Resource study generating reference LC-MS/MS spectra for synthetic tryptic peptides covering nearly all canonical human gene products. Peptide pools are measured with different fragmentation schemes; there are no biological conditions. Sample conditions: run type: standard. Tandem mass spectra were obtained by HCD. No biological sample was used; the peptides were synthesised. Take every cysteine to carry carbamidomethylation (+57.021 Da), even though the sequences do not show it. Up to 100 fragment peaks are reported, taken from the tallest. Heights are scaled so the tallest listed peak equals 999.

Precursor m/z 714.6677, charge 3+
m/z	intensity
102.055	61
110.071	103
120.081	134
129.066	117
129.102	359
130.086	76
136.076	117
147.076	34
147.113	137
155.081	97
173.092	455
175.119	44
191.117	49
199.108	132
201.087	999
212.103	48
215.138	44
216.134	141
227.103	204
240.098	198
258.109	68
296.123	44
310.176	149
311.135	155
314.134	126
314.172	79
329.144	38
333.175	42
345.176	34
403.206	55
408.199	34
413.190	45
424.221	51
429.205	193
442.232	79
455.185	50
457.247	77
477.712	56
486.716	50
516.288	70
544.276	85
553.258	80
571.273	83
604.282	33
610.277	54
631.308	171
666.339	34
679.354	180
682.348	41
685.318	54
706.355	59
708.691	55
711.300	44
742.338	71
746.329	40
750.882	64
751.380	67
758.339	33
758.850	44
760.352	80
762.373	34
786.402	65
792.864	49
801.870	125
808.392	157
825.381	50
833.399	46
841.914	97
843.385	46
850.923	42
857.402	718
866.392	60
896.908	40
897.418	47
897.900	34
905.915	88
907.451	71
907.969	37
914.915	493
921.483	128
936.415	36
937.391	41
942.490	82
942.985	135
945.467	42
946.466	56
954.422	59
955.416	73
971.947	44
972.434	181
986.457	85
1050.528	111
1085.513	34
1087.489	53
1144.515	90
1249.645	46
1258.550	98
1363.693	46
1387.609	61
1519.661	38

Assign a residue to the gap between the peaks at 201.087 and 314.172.
Subtraction gives 113.085, which matches the residue mass of leucine or isoleucine (L/I) (113.084).

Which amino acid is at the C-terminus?
Lysine (K).

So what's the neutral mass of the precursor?
Subtract 1.00728 from the m/z and multiply the result by 3: 2140.981 Da.

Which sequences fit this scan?
AEIPESKENGTEPESSFYK (prob. 0.99)

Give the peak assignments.
b2+: 201.087
y7+: 857.402
y16++: 914.915
a2+: 173.092
y1-H2O+: 129.102
PE internal: 227.103
y7++: 429.205
y5+: 631.308
y2+: 310.176
SK internal: 216.134
y1+: 147.113
immonium F: 120.081
PE-CO internal: 199.108
PES internal: 314.134
y14++: 801.870
immonium Y: 136.076
y11+: 1258.550
y10+: 1144.515
y16-H2O++: 905.915
y4+: 544.276
y8+: 986.457
PESKE internal: 571.273
y6+: 760.352
PESK internal: 442.232
b3+: 314.172
y3+: 457.247
y1-NH3+: 130.086
y6-H2O+: 742.338
immonium E: 102.055
y12+: 1387.609
y15++: 866.392
y16+++: 610.277
PESKEN internal: 685.318
y9+: 1087.489
y14-H2O++: 792.864
b16++: 843.385
PES-H2O internal: 296.123
PESSFY internal: 711.300
y2-NH3++: 147.076
ESK internal: 345.176